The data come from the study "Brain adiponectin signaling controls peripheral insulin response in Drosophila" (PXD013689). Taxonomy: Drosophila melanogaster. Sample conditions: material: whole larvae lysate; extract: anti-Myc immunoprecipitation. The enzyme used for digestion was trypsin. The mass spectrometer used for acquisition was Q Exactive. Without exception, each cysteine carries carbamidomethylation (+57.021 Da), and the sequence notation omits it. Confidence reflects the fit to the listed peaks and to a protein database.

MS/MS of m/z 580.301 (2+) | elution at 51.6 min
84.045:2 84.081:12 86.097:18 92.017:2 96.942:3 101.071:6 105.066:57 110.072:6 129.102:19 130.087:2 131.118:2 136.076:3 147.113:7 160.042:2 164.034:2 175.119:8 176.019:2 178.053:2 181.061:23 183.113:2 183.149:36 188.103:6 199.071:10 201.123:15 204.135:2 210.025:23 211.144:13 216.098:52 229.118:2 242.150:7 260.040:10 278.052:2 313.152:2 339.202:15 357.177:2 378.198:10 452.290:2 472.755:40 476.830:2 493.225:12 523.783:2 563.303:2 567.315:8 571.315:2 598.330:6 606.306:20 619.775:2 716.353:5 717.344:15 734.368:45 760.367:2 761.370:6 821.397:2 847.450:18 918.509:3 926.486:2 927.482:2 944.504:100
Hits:
1. SQPIQIDSSGK, probability 0.99
PTMs: none | Share of listed intensity explained: 74% | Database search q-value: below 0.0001 | Source protein: Phosphatidylinositol 5-phosphate 4-kinase, isoform A (PIP4K, Q8SXX1) | Residues: 117-127 | Measured neutral mass: 1158.587 Da | Order taken from the database: S1-Q2
Explained peaks: imm. Q-NH3 at 84.045, imm. K-NH3 at 84.081, imm. L/I at 86.097, imm. Q at 101.071, y1-H2O at 129.102, y1-NH3 at 130.087, y1 at 147.113, int PI-CO at 183.149, a2 at 188.103, b2-NH3 at 199.071, int ID-CO at 201.123, y2 at 204.135, int PI at 211.144, b2 at 216.098, int ID at 229.118, int IQ at 242.150, b3 at 313.152, int QPI at 339.202, int QID at 357.177, y4 at 378.198, int PIQI at 452.290, y9²⁺ at 472.755, y5 at 493.225, int PIQID at 567.315, y6 at 606.306, y7-H2O at 716.353, y7-NH3 at 717.344, y7 at 734.368, y8 at 847.450, y9-H2O at 926.486, y9-NH3 at 927.482, y9 at 944.504